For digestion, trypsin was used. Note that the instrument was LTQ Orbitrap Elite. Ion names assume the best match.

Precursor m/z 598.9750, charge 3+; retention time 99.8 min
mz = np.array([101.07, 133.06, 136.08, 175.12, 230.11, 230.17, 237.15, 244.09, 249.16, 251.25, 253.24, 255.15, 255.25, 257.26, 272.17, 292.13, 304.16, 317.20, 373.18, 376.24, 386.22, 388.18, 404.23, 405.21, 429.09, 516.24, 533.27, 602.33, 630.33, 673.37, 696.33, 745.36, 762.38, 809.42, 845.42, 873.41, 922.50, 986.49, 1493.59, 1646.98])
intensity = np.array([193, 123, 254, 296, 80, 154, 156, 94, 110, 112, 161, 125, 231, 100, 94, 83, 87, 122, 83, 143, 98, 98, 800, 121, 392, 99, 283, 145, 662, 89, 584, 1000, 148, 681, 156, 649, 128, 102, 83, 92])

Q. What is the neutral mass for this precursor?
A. From (m/z − 1.00728) × 3 we get 1793.903 Da.

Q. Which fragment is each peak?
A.
  101.07 immonium Q
  136.08 immonium Y
  175.12 y1
  230.11 QT internal
  230.17 tag ion
  244.09 DQ internal
  292.13 YQ internal
  304.16 y2
  317.20 b1
  376.24 a2
  386.22 b2-H2O
  388.18 y3-NH3
  404.23 b2
  405.21 y3
  516.24 y4-NH3
  533.27 y4
  602.33 a4
  630.33 b4
  696.33 y5
  745.36 b5
  809.42 y6
  845.42 a6
  873.41 b6
  922.50 y7

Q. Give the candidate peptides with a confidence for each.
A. [TMT6plex]-SSPEDQILYQTER
P(correct): 99%
Other contenders: none

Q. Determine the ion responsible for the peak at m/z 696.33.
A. What appears at m/z 696.33 is y5, namely the last 5 residues (YQTER), charge 1+.

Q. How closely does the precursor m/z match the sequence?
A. Computed m/z 598.9739, giving +1.8 ppm error.